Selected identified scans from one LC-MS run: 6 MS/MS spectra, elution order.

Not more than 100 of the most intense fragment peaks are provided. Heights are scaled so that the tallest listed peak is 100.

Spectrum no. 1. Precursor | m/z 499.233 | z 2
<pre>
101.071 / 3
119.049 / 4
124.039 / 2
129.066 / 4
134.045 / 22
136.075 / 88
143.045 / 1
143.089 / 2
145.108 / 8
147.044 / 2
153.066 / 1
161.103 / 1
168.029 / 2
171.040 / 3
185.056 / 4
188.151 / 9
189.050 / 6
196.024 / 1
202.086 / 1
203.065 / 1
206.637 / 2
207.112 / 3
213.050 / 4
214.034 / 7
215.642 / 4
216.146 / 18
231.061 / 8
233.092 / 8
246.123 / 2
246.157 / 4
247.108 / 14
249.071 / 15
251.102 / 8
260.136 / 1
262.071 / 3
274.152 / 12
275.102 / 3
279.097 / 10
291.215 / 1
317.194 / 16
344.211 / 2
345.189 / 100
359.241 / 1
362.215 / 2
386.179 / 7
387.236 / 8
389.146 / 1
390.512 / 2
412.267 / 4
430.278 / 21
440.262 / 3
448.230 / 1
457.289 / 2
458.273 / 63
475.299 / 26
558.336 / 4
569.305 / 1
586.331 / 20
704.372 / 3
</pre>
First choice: [iTRAQ4plex]-AEIQYDD
Chance of being right: 0.98
Alternative assignments: none found
Formula: C40[13C]3H64N9[15N]O17
Calculated mass: 996.4522 Da
Cleavages seen: 6 of 6
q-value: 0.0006
Protein: Protein C19orf12 (C19orf12, Q9NSK7)
Organism: Homo sapiens
Neutral mass: 996.451 Da
Ions assigned: 134.045 (y1), 249.071 (y2), 216.146 (b1), 345.189 (b2), 458.273 (b3), 586.331 (b4), 231.061 (y2-H2O), 440.262 (b3-H2O), 569.305 (b4-NH3), 188.151 (a1), 317.194 (a2), 430.278 (a3), 558.336 (a4), 251.102 (int YD-CO), 279.097 (int YD), 101.071 (imm Q), 136.075 (imm Y), 145.108 (cleaved tag)

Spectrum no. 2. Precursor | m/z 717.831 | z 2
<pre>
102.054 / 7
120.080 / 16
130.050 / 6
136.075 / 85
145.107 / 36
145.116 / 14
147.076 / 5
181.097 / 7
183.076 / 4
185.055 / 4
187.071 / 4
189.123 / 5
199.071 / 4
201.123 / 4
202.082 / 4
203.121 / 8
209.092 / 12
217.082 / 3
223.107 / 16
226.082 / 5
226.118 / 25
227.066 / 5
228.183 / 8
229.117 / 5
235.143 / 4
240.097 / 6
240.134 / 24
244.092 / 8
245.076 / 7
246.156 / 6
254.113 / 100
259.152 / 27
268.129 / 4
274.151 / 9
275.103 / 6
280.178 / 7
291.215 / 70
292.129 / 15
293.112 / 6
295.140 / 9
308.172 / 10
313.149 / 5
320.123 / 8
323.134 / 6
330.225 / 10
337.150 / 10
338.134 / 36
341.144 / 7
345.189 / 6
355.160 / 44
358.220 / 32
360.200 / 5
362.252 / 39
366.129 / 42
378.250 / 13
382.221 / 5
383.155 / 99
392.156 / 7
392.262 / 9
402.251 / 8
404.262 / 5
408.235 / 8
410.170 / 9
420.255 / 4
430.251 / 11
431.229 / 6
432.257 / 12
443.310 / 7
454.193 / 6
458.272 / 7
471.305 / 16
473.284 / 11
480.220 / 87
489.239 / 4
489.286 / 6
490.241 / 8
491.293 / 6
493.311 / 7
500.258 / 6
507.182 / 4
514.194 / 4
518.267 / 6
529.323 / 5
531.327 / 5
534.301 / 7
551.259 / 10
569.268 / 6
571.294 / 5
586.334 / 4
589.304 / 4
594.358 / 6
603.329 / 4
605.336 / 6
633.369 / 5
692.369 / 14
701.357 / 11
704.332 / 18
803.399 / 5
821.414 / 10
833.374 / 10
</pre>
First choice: [iTRAQ4plex]-SQASADEYSYVA
Chance of being right: 0.90
Alternative assignments: none found
Formula: C59[13C]3H91N14[15N]O24
Calculated mass: 1433.6432 Da
Cleavages seen: 6 of 11
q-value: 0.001
Protein: Cullin-2 (CUL2, Q13617)
Organism: Homo sapiens
Neutral mass: 1433.647 Da
Ions assigned: 189.123 (y2), 360.200 (b2), 518.267 (b4), 589.304 (b5), 704.332 (b6), 833.374 (b7), 500.258 (b4-H2O), 571.294 (b5-H2O), 102.054 (imm E), 136.075 (imm Y)

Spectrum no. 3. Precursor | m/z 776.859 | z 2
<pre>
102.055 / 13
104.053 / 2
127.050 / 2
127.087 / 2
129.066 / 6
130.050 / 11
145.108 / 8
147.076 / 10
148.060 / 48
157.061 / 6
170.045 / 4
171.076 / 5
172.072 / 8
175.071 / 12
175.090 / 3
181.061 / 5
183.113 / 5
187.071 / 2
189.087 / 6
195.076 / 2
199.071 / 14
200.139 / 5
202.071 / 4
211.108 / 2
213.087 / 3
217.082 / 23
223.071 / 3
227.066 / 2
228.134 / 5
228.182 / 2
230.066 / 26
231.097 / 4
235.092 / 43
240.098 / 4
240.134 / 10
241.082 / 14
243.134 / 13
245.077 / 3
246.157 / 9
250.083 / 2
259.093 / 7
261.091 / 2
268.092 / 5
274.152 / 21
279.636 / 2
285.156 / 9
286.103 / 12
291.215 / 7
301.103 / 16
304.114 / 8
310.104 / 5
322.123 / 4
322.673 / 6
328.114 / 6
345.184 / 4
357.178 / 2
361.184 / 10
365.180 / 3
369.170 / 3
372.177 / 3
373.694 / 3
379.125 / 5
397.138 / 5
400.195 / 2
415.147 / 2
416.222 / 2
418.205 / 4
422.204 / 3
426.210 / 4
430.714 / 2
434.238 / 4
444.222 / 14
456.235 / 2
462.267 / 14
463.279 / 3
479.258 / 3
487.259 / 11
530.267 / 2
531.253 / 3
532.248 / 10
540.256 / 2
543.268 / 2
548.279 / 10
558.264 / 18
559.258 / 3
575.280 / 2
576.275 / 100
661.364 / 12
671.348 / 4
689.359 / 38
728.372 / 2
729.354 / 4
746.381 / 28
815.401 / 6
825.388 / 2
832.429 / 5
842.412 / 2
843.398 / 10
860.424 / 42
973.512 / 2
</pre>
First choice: [iTRAQ4plex]-ESTNLGNLEESSE
Chance of being right: 0.99
Alternative assignments: none found
Formula: C59[13C]3H101N16[15N]O29
Calculated mass: 1551.7022 Da
Cleavages seen: 10 of 12
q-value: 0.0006
Protein: Rab proteins geranylgeranyltransferase component A 1 (CHM, P24386)
Organism: Homo sapiens
Neutral mass: 1551.703 Da
Ions assigned: 148.060 (y1), 235.092 (y2), 322.123 (y3), 274.152 (b1), 361.184 (b2), 576.275 (b4), 689.359 (b5), 746.381 (b6), 860.424 (b7), 973.512 (b8), 130.050 (y1-H2O), 217.082 (y2-H2O), 304.114 (y3-H2O), 444.222 (b3-H2O), 558.264 (b4-H2O), 671.348 (b5-H2O), 728.372 (b6-H2O), 729.354 (b6-NH3), 842.412 (b7-H2O), 843.398 (b7-NH3), 246.157 (a1), 434.238 (a3), 548.279 (a4), 661.364 (a5), 832.429 (a7), 147.076 (int SS-CO), 157.061 (int SS-H2O), 171.076 (int ST-H2O), 172.072 (int GN), 175.071 (int SS), 189.087 (int ST), 200.139 (int NL-CO), 228.134 (int NL), 231.097 (int EE-CO), 241.082 (int EE-H2O), 243.134 (int LE), 259.093 (int EE), 285.156 (int NLG), 357.178 (int NLE), 372.177 (int LEE), 102.055 (imm E), 145.108 (cleaved tag)

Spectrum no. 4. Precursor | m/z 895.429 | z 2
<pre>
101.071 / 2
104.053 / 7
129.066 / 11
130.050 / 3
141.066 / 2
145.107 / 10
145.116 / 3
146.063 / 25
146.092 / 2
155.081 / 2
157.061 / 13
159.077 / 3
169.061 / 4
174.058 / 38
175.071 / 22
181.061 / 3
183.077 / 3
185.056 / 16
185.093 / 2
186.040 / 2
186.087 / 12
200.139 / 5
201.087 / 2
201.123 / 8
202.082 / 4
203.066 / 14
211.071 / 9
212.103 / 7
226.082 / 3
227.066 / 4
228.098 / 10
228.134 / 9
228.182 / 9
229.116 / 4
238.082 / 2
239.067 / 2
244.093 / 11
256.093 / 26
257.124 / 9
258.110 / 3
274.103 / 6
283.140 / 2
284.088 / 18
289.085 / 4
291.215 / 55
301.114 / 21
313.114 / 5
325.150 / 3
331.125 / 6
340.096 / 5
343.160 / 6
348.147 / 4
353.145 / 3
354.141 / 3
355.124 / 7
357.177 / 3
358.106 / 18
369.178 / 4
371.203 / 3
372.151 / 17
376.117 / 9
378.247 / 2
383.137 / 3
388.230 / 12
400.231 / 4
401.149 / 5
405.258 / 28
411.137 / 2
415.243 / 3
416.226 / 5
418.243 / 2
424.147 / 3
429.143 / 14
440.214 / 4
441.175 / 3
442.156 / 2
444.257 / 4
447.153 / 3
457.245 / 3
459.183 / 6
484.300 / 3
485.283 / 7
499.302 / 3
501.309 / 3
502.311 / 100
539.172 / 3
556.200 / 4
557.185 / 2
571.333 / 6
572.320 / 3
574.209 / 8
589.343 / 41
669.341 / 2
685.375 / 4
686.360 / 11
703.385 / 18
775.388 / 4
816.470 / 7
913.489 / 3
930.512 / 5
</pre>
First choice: [Acetyl]-MDSAGQDINLNSPNK[iTRAQ4plex]
Chance of being right: 0.99
Alternative assignments: none found
Formula: C70[13C]3H120N21[15N]O28S
Calculated mass: 1788.8434 Da
Cleavages seen: 11 of 14
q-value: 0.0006
Protein: Tumor protein D54 (TPD52L2, O43399)
Organism: Homo sapiens
Neutral mass: 1788.843 Da
Ions assigned: 291.215 (y1), 405.258 (y2), 502.311 (y3), 589.343 (y4), 703.385 (y5), 816.470 (y6), 930.512 (y7), 174.058 (b1), 289.085 (b2), 376.117 (b3), 447.153 (b4), 388.230 (y2-NH3), 484.300 (y3-H2O), 485.283 (y3-NH3), 571.333 (y4-H2O), 572.320 (y4-NH3), 685.375 (y5-H2O), 686.360 (y5-NH3), 913.489 (y7-NH3), 457.245 (y7-NH3++), 358.106 (b3-H2O), 429.143 (b4-H2O), 146.063 (a1), 129.066 (int AG), 141.066 (int SA-H2O), 159.077 (int SA), 175.071 (int DS-CO), 185.056 (int DS-H2O), 185.093 (int SP), 186.087 (int GQ), 200.139 (int IN-CO), 201.123 (int DI-CO), 202.082 (int NS), 203.066 (int DS), 212.103 (int PN), 228.134 (int IN), 229.116 (int DI), 244.093 (int QD), 256.093 (int DSA-H2O), 257.124 (int AGQ), 274.103 (int DSA), 301.114 (int GQD), 331.125 (int DSAG), 343.160 (int DIN), 357.177 (int QDI), 372.151 (int AGQD), 101.071 (imm Q), 104.053 (imm M)

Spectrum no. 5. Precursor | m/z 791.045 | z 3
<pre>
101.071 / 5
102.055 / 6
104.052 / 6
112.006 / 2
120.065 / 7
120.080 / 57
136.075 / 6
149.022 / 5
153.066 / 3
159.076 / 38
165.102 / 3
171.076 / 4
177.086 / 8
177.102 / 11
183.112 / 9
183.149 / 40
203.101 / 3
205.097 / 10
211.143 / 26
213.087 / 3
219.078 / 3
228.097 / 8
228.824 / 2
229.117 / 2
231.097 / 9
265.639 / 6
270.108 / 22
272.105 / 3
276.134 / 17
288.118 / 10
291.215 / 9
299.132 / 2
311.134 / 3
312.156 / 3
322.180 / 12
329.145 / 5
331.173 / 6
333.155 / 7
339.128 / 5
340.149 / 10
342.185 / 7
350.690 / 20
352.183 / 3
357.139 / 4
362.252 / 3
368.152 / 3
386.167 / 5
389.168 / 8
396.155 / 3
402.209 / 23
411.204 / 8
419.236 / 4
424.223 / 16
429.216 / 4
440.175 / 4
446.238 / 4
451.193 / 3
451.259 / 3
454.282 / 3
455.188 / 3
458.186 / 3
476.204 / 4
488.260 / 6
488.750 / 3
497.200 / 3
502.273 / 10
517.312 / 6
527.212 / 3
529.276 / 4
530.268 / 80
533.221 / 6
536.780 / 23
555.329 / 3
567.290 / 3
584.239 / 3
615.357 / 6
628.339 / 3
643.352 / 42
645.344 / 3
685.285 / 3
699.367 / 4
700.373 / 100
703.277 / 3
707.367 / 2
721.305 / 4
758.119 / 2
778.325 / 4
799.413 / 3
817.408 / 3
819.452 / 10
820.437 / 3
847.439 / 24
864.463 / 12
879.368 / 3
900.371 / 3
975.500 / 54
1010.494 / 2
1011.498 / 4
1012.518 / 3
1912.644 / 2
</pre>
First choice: [iTRAQ4plex]-DAAQLGFQPLMSATGSTGSTEGT
Chance of being right: 0.90
Alternative assignments: none found
Formula: C96[13C]3H159N26[15N]O38S
Calculated mass: 2370.1131 Da
Cleavages seen: 9 of 22
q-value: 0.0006
Protein: MHC class I polypeptide-related sequence B (MICB, Q29980)
Organism: Homo sapiens
Neutral mass: 2370.113 Da
Ions assigned: 120.065 (y1), 177.086 (y2), 331.173 (b2), 402.209 (b3), 530.268 (b4), 643.352 (b5), 700.373 (b6), 847.439 (b7), 975.500 (b8), 102.055 (y1-H2O), 159.076 (y2-H2O), 288.118 (y3-H2O), 389.168 (y4-H2O), 533.221 (y6-H2O), 721.305 (y8-H2O), 778.325 (y9-H2O), 879.368 (y10-H2O), 502.273 (a4), 615.357 (a5), 819.452 (a7), 177.102 (int GF-CO), 183.149 (int PL-CO), 203.101 (int TE-CO), 205.097 (int GF), 211.143 (int PL), 213.087 (int TE-H2O), 219.078 (int MS), 231.097 (int TE), 276.134 (int FQ), 333.155 (int GFQ), 342.185 (int PLM), 429.216 (int PLMS), 446.238 (int QLGF), 101.071 (imm Q), 104.052 (imm M), 120.080 (imm F)

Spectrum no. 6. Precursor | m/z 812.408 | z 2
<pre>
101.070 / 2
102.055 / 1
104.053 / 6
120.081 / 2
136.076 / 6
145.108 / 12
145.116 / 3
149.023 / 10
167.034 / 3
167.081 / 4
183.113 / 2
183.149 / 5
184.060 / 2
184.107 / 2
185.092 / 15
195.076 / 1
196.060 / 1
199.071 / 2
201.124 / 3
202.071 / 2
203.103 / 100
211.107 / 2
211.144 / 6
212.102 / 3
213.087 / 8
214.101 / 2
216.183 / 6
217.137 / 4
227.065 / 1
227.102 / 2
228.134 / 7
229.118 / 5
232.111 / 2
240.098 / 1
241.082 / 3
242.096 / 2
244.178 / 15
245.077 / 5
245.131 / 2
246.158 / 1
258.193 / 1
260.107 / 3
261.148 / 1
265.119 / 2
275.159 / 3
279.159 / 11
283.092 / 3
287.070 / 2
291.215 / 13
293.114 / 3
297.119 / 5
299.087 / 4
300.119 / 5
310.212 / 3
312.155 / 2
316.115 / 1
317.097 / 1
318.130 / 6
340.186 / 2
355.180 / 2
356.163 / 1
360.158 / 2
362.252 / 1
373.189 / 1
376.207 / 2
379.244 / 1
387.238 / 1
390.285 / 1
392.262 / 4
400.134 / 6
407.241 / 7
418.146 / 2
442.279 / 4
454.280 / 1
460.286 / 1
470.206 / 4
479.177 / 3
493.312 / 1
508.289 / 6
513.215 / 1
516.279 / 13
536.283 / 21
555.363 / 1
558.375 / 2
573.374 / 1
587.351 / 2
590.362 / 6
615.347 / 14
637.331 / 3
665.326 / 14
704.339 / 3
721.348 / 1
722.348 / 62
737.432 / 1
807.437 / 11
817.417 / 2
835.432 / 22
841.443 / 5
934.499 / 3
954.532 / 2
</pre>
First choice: [iTRAQ4plex]-VYEEGLVQMLDPS
Chance of being right: 0.99
Alternative assignments: none found
Formula: C69[13C]3H114N15[15N]O24S
Calculated mass: 1622.7984 Da
Cleavages seen: 9 of 12
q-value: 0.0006
Protein: Tyrosine-protein phosphatase non-receptor type 3 (PTPN3, P26045)
Organism: Homo sapiens
Neutral mass: 1622.801 Da
Ions assigned: 203.103 (y2), 318.130 (y3), 244.178 (b1), 407.241 (b2), 536.283 (b3), 665.326 (b4), 722.348 (b5), 835.432 (b6), 934.499 (b7), 185.092 (y2-H2O), 300.119 (y3-H2O), 704.339 (b5-H2O), 817.417 (b6-H2O), 216.183 (a1), 379.244 (a2), 508.289 (a3), 637.331 (a4), 807.437 (a6), 201.124 (int LD-CO), 213.087 (int DP), 217.137 (int ML-CO), 228.134 (int VQ), 229.118 (int LD), 232.111 (int QM-CO), 245.131 (int ML), 260.107 (int QM), 265.119 (int YE-CO), 293.114 (int YE), 316.115 (int EEG), 360.158 (int MLD), 373.189 (int QML), 479.177 (int YEEG), 101.070 (imm Q), 102.055 (imm E), 104.053 (imm M), 136.076 (imm Y), 145.108 (cleaved tag)

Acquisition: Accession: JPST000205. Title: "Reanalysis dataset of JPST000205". Sample origin: Homo sapiens. iTRAQ 4-plex labelled peptides from HCT116 clones, SCX fractionation, reversed-phase LC-MS/MS on LTQ Orbitrap Velos with HCD (and CID) fragmentation. Experimental condition: strain: HCT116; material: cells; health: colorectal cancer; itraq mix: metastatic clone (116, 117) vs non-metastatic parent clone (114, 115). Proteolysis: trypsin. The measurements were made on LTQ Orbitrap Velos.